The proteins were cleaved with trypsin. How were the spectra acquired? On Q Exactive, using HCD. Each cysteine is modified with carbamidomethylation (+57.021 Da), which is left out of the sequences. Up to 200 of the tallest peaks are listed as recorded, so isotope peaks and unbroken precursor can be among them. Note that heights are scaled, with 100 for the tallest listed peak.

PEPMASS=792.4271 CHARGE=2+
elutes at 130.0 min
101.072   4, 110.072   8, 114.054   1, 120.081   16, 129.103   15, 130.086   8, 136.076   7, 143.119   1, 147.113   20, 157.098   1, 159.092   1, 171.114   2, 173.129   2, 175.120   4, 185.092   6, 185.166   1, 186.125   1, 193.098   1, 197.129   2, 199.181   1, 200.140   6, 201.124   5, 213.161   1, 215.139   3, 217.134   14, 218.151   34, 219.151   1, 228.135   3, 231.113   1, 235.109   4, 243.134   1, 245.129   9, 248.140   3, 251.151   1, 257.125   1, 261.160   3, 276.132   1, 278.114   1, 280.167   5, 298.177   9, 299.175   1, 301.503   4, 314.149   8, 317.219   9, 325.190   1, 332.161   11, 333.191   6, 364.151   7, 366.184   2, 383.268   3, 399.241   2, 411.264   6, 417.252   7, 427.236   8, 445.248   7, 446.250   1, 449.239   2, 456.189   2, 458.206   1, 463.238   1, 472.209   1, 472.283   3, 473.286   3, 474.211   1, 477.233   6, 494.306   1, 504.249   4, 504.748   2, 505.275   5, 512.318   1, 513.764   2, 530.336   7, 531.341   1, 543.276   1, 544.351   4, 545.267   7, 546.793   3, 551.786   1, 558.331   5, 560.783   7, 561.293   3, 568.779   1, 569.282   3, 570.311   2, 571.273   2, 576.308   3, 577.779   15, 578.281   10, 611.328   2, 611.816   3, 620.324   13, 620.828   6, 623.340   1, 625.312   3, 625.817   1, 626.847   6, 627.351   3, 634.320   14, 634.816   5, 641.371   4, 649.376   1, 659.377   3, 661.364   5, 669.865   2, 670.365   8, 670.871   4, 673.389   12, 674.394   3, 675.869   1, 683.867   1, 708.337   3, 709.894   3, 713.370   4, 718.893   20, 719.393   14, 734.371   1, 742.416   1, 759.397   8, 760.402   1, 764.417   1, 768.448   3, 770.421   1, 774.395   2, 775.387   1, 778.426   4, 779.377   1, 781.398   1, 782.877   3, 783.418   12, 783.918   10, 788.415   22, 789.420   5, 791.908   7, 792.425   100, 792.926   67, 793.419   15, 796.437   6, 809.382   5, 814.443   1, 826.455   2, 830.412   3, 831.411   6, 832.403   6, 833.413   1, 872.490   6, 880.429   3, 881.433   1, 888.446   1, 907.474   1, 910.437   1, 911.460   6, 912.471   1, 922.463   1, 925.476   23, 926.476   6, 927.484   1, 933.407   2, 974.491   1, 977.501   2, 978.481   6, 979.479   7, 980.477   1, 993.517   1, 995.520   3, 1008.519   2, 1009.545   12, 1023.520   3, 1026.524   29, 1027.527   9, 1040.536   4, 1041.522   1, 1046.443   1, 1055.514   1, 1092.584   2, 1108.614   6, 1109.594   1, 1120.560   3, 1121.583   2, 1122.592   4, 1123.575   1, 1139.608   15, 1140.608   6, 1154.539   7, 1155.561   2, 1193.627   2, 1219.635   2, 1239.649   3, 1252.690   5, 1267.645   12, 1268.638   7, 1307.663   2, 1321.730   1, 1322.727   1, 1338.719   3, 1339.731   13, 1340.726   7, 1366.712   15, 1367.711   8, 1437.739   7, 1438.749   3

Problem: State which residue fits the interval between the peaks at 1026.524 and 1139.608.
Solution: Difference 113.084, in line with leucine or isoleucine (L/I) (residue mass 113.084).

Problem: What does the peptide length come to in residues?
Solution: 14 residues long.

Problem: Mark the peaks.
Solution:
* 110.072 = imm(H)
* 120.081 = imm(F)
* 129.103 = y1-H2O
* 130.086 = y1-NH3
* 143.119 = internal-VA-CO
* 147.113 = y1
* 157.098 = internal-PS-CO
* 171.114 = internal-VA
* 185.092 = internal-PS
* 185.166 = internal-LV-CO
* 197.129 = internal-LT-H2O
* 200.140 = y2-H2O
* 201.124 = y2-NH3
* 213.161 = internal-LV
* 215.139 = internal-LT
* 217.134 = a2
* 218.151 = y2
* 228.135 = internal-NL
* 245.129 = b2
* 280.167 = internal-PSL-H2O
* 298.177 = internal-PSL
* 314.149 = b3-H2O
* 317.219 = y3
* 332.161 = b3
* 411.264 = internal-PSLL
* 417.252 = a4
* 427.236 = b4-H2O
* 445.248 = b4
* 446.250 = b4 isotope
* 463.238 = y8 2+
* 513.764 = y9 2+
* 530.336 = a5
* 531.341 = a5 isotope
* 544.351 = y5
* 558.331 = b5
* 568.779 = b10-H2O 2+
* 570.311 = y10 2+
* 577.779 = b10 2+
* 578.281 = b10 2+ isotope
* 625.312 = b11-H2O 2+
* 625.817 = b11-H2O 2+ isotope
* 626.847 = y11 2+
* 627.351 = y11 2+ isotope
* 634.320 = b11 2+
* 634.816 = b11 2+ isotope
* 641.371 = b6-H2O
* 659.377 = b6
* 661.364 = y12-H2O 2+
* 670.365 = y12 2+
* 670.871 = y12 2+ isotope
* 673.389 = y6
* 674.394 = y6 isotope
* 709.894 = y13-H2O 2+
* 718.893 = y13 2+
* 719.393 = y13 2+ isotope
* 778.426 = b7-H2O
* 783.418 = precursor-H2O 2+
* 783.918 = precursor-H2O 2+ isotope
* 788.415 = y7
* 789.420 = y7 isotope
* 792.425 = precursor 2+
* 792.926 = precursor 2+ isotope
* 796.437 = b7
* 911.460 = b8
* 912.471 = b8 isotope
* 925.476 = y8
* 926.476 = y8 isotope
* 927.484 = y8 2nd isotope
* 1008.519 = y9-H2O
* 1026.524 = y9
* 1027.527 = y9 isotope
* 1122.592 = y10-NH3
* 1139.608 = y10
* 1140.608 = y10 isotope
* 1154.539 = b10
* 1252.690 = y11
* 1267.645 = b11
* 1268.638 = b11 isotope
* 1339.731 = y12
* 1340.726 = y12 isotope
* 1366.712 = b12
* 1367.711 = b12 isotope
* 1437.739 = b13
* 1438.749 = b13 isotope

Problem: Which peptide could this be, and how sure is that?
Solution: FPSLLTHN[Deamidated]ENLVAK
ID confidence: 0.99

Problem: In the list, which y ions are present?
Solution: y1, y2, y3, y5, y6, y7, y8, y9, y10, y11, y12 and y13.

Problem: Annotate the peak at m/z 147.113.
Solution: Identity of m/z 147.113: y1 - the last residue (K), charge 1+.

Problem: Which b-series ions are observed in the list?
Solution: b2, b3, b4, b5, b6, b7, b8, b10, b11, b12 and b13.

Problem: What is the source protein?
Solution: Ribosomal protein (RPL10A, F6SU35, Gallus gallus), residues 134 to 147 (shared; other genes: 1).